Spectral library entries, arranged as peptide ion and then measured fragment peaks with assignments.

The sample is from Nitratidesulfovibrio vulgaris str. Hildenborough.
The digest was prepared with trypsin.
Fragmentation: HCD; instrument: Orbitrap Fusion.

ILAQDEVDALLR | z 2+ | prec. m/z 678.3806
104.772  4
104.844  5
104.851  6
104.854  6
104.891  5
104.909  4
110.387  4
110.415  4
110.444  5
110.448  6
110.502  6
110.510  5
116.492  4
116.496  6
116.539  7
116.560  5
123.061  5
123.066  5
123.124  6
130.190  7
130.196  7
130.241  5
130.259  4
130.265  5
137.925  5
137.964  6
137.970  6
138.013  5
138.030  8
138.039  6
146.449  5
146.455  7
146.531  5
146.620  5
155.655  6
155.748  7
155.756  6
155.808  7
155.827  5
165.876  6
165.903  5
165.955  5
165.962  7
166.028  5
166.052  5
173.481  100
175.120  7 (y1)
177.206  5
177.215  4
177.278  5
177.304  6
180.219  4
185.130  5 (LA internal)
189.505  5
189.644  5
189.724  5
199.181  58 (a2)
203.479  7
203.545  5
218.752  4
218.764  4
218.792  6
218.878  6
218.900  5
227.176  45 (b2)
236.034  5
255.147  6
255.185  5
255.199  6
276.695  7
276.902  6
277.023  5
298.214  6 (b3)
301.495  6
301.650  5
329.481  6
329.560  6
329.697  7
347.057  5
361.827  6
378.272  5
398.909  5
441.838  6
472.326  22 (y4)
492.507  6
520.775  19 (y9-H2O++)
524.269  6 (b5-NH3)
587.354  22 (y5)
628.427  6
686.422  15 (y6)
703.872  6
815.465  10 (y7)
930.493  77 (y8)
1037.287  6
1041.531  22 (y9-NH3)
1058.551  34 (y9)
1092.229  5
1107.446  5
1129.589  99 (y10)
1242.672  7 (y11)
Reliability: 0.99

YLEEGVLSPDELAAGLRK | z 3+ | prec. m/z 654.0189
120.081  4
129.103  18 (y1-H2O)
130.548  3
136.076  88 (imm(Y))
147.113  8 (y1)
156.176  4
157.098  3 (GV internal)
166.413  8
171.077  3
173.129  8 (LS-CO internal)
173.479  37
175.120  4
177.690  6
177.699  4
185.165  4
187.072  7 (EG internal)
189.088  3
199.172  3
199.181  40
201.124  12 (LS internal)
203.987  6
207.114  7
213.088  9 (PD internal)
215.140  4 (LE-CO internal)
217.083  27
227.176  21
236.571  3
241.083  4 (EE-H2O internal)
243.135  7 (LE internal)
249.161  100 (a2)
255.871  4
259.094  4 (EE internal)
270.182  4 (GVL internal)
275.209  4
277.156  37 (b2)
286.141  9 (EGV internal)
298.105  4 (EEG-H2O internal)
302.316  3
316.116  12 (EEG internal)
330.166  13
330.418  4
342.130  7 (PDE internal)
351.168  4
357.214  8 (GVLS internal)
362.632  3
369.179  20
374.243  8
387.189  7
397.174  10
399.823  3
406.198  8 (b3)
415.184  9 (EEGV internal)
426.167  3
429.162  3 (SPDE internal)
438.273  4
447.325  3
455.214  4 (PDEL internal)
473.320  15 (y4)
484.206  4
493.593  3
535.306  46 (y10++)
544.358  18 (y5)
578.822  43 (y11++)
615.397  30 (y6)
624.678  3
626.362  3 (y12-H2O++)
635.364  25 (y12++)
703.440  3
708.373  3
713.410  28 (y14++)
728.480  16 (y7)
748.405  10
768.924  4 (y15-H2O++)
777.934  10 (y15++)
815.948  3
817.885  7
822.414  16
831.481  4
833.446  3 (y16-H2O++)
842.454  16 (y16++)
857.527  14 (y8)
858.416  3
858.915  10
863.434  17
867.419  18
881.439  12
898.992  6 (y17++)
935.493  7
941.510  4
946.287  3
960.535  3
972.550  11 (y9)
976.518  22
1069.604  87 (y10)
1082.566  18
1089.607  4
1090.605  6
1156.637  57 (y11)
1269.721  29 (y12)
1369.644  3
Reliability: 0.99